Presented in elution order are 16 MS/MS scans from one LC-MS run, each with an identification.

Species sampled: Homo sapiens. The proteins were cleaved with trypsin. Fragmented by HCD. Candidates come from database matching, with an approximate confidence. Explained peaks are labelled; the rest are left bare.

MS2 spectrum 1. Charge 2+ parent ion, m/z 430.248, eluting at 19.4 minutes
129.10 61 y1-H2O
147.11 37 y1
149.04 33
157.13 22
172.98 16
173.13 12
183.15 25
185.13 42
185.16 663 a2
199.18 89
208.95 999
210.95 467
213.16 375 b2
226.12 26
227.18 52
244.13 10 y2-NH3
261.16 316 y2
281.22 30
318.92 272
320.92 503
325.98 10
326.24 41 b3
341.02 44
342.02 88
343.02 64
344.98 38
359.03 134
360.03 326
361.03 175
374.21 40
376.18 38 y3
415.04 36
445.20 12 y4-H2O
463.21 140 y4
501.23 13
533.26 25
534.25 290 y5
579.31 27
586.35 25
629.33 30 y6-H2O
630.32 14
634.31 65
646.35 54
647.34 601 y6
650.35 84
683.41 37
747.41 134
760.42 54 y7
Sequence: VLIASN(+0.98)NK
Certainty: 0.98
Other contenders: none
Matched intensity: 40%
Precursor neutral mass: 858.481 Da

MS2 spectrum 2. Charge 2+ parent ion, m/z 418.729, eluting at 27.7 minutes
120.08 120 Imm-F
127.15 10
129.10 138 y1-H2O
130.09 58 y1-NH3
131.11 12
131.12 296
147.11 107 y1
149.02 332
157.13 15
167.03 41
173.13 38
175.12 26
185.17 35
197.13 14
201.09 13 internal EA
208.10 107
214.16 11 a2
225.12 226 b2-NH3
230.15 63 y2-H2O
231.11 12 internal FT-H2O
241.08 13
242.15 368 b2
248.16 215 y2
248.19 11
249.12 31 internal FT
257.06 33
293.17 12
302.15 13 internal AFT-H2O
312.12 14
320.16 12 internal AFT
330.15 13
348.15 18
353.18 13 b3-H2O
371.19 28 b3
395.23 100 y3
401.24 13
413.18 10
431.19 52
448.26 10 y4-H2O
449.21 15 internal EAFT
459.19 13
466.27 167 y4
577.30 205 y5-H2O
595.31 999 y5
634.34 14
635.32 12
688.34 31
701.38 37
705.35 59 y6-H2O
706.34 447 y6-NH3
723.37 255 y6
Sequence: LQEAFTK
Certainty: 0.99
Other contenders: none
Matched intensity: 75%
Precursor neutral mass: 835.443 Da

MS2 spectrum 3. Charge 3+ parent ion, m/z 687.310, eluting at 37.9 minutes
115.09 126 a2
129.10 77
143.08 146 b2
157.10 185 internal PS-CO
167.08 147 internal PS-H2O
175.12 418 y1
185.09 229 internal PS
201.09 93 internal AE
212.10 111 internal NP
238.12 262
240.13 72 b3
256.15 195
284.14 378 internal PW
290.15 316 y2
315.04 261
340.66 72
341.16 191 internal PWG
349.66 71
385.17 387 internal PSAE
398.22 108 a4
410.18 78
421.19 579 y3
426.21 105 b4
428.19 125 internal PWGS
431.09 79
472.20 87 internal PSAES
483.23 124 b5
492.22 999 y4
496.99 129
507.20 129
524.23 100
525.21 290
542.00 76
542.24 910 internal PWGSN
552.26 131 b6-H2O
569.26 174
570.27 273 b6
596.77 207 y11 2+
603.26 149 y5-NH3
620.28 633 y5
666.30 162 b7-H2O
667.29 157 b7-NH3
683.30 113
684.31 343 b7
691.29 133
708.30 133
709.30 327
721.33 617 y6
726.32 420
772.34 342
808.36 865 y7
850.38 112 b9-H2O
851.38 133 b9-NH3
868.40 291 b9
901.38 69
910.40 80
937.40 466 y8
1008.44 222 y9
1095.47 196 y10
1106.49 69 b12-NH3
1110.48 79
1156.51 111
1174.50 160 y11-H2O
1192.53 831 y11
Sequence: AAPWGSNPSPSAESTQAMDR
Certainty: 0.99
Other contenders: none
Matched intensity: 76%
Precursor neutral mass: 2058.908 Da

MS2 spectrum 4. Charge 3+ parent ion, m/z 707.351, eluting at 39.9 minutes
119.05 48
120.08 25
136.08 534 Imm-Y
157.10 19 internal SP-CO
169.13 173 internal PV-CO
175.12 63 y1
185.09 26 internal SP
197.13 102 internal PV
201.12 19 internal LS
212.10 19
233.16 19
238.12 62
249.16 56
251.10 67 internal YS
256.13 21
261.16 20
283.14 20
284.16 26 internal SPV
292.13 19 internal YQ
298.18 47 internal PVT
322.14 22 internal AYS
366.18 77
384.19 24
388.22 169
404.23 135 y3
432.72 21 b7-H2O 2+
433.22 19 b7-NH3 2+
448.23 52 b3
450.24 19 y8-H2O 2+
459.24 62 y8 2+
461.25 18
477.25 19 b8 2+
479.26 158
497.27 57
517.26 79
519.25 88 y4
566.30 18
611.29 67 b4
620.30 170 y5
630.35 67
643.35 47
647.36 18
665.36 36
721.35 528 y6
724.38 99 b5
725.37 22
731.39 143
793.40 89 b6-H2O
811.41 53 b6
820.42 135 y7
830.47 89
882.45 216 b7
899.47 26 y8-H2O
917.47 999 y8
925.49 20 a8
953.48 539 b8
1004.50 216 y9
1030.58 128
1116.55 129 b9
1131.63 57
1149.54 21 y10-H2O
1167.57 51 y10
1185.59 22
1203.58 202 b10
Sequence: RYQYLSAAYSPVTTDTQR
Certainty: 0.99
Other contenders: none
Matched intensity: 77%
Precursor neutral mass: 2119.031 Da

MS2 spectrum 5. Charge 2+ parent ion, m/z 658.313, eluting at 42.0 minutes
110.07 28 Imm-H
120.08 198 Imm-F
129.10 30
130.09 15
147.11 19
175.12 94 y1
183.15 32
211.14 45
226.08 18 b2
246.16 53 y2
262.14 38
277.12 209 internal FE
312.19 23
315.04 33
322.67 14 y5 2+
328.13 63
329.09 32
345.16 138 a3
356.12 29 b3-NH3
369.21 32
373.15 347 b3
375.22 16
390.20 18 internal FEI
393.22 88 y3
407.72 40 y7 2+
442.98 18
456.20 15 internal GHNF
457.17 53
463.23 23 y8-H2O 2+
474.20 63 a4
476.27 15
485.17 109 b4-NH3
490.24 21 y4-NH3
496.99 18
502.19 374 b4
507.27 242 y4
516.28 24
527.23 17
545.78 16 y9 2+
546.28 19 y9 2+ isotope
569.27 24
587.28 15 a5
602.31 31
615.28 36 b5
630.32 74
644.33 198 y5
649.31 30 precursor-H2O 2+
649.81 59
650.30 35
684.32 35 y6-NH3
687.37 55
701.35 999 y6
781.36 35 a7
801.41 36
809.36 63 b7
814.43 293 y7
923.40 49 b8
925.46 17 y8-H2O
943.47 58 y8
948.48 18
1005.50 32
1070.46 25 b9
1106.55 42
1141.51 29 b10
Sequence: (-17.03)-QNFEIGHNFAR
Certainty: 0.99
Other contenders: none
Matched intensity: 81%
Precursor neutral mass: 1314.611 Da

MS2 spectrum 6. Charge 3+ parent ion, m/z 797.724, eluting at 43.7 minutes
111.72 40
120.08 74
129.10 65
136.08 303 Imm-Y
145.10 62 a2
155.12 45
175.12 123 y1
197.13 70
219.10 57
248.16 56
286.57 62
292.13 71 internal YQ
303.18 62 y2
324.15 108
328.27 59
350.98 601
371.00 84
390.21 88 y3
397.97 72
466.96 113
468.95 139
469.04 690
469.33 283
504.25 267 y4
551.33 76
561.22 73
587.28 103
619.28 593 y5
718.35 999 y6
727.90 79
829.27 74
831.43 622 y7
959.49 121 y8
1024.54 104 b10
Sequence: TATQTGHTLLEDYQIVDNSQR picked at isotope +1
Certainty: 0.90
Other contenders: none
Matched intensity: 53%
Precursor neutral mass: 2390.150 Da (M+1 peak)

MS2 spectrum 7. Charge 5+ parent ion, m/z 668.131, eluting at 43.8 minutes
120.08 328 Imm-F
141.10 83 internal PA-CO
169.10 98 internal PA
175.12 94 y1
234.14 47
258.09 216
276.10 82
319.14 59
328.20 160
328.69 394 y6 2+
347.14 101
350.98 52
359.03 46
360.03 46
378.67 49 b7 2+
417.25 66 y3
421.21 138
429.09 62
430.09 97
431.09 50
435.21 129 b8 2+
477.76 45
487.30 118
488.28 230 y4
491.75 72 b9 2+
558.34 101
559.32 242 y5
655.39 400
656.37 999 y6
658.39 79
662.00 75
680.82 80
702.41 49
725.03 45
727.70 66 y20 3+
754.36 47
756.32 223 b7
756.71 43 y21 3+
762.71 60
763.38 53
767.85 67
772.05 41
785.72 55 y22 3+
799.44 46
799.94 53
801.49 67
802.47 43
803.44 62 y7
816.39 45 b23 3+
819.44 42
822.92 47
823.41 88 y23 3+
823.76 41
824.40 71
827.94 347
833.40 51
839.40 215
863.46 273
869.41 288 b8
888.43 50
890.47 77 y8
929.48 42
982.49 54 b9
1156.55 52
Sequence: SDDRPNALLSSPATETVHHSPAYSFPAAIQ(+0.98)R
Certainty: 0.90
Other contenders: none
Matched intensity: 50%
Precursor neutral mass: 3335.619 Da

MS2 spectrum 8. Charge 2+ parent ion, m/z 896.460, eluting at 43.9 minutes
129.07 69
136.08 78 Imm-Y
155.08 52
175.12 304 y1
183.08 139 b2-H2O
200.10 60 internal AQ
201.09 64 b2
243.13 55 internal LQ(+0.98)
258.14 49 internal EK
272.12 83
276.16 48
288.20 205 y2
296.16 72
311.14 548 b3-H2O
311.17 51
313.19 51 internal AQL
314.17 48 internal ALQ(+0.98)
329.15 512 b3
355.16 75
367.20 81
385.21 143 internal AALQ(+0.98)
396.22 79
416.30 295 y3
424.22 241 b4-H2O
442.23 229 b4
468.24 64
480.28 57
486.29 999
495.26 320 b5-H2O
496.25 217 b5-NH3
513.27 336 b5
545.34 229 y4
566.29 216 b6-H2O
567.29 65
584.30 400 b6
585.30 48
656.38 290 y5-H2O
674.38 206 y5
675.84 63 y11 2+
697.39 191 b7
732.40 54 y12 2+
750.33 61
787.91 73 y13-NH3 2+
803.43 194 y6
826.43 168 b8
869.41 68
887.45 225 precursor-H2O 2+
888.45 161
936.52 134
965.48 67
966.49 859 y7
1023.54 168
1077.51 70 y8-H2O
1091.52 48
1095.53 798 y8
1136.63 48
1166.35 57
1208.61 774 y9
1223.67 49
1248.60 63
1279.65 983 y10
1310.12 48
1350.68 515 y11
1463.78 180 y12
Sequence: EAQLAALQ(+0.98)YEEEKIR
Certainty: 0.99
Other contenders: none
Matched intensity: 79%
Precursor neutral mass: 1790.905 Da

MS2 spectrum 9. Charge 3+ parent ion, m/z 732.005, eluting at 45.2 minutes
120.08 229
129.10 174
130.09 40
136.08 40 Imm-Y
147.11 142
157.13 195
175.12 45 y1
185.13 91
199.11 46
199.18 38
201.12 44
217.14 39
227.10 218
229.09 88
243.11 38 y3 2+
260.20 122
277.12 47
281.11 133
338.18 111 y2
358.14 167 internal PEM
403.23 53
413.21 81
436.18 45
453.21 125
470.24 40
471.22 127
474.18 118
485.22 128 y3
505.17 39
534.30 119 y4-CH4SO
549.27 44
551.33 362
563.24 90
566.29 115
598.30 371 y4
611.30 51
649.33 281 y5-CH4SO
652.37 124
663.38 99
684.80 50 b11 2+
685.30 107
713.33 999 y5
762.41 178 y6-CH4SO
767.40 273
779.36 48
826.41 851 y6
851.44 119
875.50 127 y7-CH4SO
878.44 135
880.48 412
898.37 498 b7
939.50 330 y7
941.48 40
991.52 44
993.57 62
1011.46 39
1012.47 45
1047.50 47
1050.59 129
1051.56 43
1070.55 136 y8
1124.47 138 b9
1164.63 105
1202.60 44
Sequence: MKEHQEDPEMLIDLM(+15.99)YR
Certainty: 0.99
Other contenders: none
Matched intensity: 49%
Precursor neutral mass: 2192.993 Da

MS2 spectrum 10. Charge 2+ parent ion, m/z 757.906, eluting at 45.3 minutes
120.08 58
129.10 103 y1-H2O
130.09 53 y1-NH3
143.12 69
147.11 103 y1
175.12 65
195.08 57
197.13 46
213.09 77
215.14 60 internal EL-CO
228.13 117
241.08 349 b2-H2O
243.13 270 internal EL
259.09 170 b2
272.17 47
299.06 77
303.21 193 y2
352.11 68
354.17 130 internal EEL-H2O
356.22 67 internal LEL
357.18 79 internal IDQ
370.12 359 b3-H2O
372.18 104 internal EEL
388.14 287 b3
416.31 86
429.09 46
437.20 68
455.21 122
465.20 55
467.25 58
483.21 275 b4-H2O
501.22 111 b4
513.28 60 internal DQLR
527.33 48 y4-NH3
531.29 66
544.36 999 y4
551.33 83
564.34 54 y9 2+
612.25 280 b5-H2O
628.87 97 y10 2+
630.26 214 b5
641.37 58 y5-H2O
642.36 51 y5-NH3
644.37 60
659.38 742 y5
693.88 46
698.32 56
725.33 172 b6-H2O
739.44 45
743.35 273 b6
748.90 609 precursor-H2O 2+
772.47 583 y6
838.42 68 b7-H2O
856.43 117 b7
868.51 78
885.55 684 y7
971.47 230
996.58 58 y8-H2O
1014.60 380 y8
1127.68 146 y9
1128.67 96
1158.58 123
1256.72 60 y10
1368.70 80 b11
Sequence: EEELELIDQLRK
Certainty: 0.99
Other contenders: none
Matched intensity: 81%
Precursor neutral mass: 1513.797 Da

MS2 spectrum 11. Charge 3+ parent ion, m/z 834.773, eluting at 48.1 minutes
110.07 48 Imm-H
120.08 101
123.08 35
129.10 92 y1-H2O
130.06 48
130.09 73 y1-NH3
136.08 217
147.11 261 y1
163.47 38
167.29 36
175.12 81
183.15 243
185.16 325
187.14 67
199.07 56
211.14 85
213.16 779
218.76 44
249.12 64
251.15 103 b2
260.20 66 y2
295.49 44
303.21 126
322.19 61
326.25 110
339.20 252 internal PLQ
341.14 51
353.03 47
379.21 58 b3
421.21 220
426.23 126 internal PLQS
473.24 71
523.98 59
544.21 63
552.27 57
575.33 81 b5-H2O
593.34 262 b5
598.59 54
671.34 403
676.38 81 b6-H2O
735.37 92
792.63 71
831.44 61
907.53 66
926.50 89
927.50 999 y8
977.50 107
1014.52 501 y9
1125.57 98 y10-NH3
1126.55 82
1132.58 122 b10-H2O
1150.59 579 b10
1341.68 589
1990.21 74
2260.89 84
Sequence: HLQTITLDNNPLQSPPAQ(+0.98)IC(+57.02)IK
Certainty: 0.90
Other contenders: none
Matched intensity: 44%
Precursor neutral mass: 2501.297 Da

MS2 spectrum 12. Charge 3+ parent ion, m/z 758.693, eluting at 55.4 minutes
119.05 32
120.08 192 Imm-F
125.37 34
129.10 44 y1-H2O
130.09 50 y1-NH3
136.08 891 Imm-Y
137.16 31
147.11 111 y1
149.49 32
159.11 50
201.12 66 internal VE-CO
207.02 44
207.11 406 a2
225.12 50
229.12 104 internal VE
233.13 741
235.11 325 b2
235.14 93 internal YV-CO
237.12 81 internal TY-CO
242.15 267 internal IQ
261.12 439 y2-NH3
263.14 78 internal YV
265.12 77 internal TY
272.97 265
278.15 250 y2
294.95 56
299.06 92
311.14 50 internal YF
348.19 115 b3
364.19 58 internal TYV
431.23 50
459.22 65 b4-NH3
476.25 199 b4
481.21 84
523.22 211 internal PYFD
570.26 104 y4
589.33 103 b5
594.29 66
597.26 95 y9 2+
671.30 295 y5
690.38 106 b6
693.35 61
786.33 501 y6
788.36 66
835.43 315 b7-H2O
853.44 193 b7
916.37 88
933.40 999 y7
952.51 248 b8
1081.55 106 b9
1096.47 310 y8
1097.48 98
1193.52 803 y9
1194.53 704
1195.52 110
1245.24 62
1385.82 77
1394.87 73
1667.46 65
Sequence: AYIQITYVEPYFDTYEMK
Certainty: 0.99
Other contenders: none
Matched intensity: 73%
Precursor neutral mass: 2273.057 Da

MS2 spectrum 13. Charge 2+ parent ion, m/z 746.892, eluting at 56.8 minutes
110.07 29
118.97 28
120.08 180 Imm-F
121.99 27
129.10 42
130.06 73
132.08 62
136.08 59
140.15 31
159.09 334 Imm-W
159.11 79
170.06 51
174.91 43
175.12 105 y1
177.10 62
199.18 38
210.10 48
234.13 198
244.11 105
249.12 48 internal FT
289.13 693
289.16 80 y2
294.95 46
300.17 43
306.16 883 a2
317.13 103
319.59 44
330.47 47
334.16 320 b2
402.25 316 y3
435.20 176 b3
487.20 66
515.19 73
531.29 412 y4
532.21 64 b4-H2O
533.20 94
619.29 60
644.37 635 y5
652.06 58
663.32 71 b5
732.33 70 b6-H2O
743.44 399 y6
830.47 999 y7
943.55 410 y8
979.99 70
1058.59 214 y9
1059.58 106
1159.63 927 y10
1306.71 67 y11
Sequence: WFTDLSVLQ(+0.98)LNR
Certainty: 0.99
Other contenders: none
Matched intensity: 73%
Precursor neutral mass: 1491.769 Da

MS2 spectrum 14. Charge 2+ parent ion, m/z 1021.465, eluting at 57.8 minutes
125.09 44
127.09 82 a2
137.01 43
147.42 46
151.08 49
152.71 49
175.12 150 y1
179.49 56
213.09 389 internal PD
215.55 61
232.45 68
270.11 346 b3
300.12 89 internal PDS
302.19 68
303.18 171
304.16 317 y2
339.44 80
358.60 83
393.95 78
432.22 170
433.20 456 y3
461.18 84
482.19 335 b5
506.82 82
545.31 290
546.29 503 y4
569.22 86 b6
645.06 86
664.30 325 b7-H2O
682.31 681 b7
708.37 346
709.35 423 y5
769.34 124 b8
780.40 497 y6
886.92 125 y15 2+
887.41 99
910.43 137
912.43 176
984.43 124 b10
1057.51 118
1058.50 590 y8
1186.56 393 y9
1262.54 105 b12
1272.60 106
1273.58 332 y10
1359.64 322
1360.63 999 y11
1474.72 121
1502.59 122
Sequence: GPDPDSLSSQFMAYIEQ(+0.98)R
Certainty: 0.99
Other contenders: none
Matched intensity: 70%
Precursor neutral mass: 2040.915 Da

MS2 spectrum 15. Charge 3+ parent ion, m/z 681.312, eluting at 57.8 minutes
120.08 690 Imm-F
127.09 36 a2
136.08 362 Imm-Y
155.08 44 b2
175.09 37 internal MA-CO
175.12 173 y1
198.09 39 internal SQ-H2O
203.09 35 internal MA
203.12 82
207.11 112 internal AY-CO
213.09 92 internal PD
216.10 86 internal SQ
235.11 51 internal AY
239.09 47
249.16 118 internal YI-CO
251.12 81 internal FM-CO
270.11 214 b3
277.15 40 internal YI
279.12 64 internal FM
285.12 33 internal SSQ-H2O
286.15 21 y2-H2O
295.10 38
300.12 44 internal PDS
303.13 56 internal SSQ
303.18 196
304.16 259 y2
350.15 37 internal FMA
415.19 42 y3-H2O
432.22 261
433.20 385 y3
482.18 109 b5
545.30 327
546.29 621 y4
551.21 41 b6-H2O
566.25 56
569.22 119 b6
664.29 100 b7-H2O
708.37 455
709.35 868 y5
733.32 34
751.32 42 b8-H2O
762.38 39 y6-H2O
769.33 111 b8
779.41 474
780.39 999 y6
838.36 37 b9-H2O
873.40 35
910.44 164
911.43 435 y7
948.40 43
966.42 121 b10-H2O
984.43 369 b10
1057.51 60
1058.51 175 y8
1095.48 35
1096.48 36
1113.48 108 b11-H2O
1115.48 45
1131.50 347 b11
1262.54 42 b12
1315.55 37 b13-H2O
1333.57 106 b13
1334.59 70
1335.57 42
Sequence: GPDPDSLSSQFMAYIEQ(+0.98)R
Certainty: 0.85
Other contenders: GPDPDSLSSQFMAYIEQR picked at isotope +1 - 0.10
Matched intensity: 76%
Precursor neutral mass: 2040.914 Da

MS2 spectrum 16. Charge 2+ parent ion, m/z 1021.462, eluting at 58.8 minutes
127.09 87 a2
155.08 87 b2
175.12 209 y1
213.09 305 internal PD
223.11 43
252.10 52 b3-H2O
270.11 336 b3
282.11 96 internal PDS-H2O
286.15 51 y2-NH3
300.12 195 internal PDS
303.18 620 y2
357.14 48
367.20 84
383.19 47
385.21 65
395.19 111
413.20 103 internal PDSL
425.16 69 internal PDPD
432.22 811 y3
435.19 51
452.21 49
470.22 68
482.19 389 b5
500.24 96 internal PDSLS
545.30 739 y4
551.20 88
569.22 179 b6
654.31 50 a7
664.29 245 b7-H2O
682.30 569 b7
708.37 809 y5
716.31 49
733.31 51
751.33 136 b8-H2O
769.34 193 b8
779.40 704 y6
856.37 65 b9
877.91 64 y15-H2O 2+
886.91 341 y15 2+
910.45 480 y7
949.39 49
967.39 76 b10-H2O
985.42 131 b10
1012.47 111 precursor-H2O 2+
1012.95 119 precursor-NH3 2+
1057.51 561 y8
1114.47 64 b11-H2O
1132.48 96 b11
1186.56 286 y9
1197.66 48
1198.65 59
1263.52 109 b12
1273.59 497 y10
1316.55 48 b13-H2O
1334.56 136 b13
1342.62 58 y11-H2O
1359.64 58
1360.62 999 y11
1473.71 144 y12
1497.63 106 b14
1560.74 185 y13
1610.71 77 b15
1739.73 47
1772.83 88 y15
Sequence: GPDPDSLSSQ(+0.98)FMAYIEQR
Certainty: 0.98
Other contenders: none
Matched intensity: 92%
Precursor neutral mass: 2040.909 Da